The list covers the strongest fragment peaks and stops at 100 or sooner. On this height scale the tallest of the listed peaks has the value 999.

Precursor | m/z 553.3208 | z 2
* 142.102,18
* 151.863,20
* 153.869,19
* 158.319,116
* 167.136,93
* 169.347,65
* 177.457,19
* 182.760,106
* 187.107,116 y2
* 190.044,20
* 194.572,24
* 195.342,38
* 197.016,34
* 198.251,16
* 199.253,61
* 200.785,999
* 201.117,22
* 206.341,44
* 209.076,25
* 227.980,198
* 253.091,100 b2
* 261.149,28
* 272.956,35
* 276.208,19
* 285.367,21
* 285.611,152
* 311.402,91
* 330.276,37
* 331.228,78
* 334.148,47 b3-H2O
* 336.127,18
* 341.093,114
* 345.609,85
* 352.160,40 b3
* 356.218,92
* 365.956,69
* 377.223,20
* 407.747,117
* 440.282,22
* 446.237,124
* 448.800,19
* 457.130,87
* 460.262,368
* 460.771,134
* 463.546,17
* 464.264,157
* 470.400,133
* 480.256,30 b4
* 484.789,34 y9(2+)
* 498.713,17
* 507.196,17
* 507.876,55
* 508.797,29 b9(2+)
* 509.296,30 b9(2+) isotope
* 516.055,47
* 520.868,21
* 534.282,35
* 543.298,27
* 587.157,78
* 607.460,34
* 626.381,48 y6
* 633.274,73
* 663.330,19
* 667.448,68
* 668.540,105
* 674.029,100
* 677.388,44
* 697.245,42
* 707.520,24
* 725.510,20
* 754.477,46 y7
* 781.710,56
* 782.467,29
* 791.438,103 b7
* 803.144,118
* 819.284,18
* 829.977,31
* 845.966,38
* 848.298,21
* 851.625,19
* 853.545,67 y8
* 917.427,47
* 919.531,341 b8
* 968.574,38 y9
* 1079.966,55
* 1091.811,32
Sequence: HDVKPTLKPA - firm
PTMs: none; Molecular formula: C50H84N14O14; Calculated mass: 1104.6291 Da; Mass error: -1.9 ppm; Share of listed intensity explained: 17%; Bonds covered: 7 of 9; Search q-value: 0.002; Observed mass: 1104.627 Da; Termini: one end was not made by the enzyme; Residues whose order the peaks leave open: P5-L7

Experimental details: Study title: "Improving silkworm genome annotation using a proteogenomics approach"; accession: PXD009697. Sampled organism(s): Bombyx mori. Proteogenomic reannotation of the silkworm genome using about 9.8 million mass spectra pooled from earlier proteomics analyses of many silkworm tissues (silk glands, gonads, head, brain, endocrine glands, hemolymph, fat body, embryo) of domestic silkworm and posterior silk gland of wild silkworm. Spectra were searched to find new genes, splice variants and corrected gene models. The peptides result from digestion with trypsin. The experiment used LTQ Orbitrap as its mass spectrometer.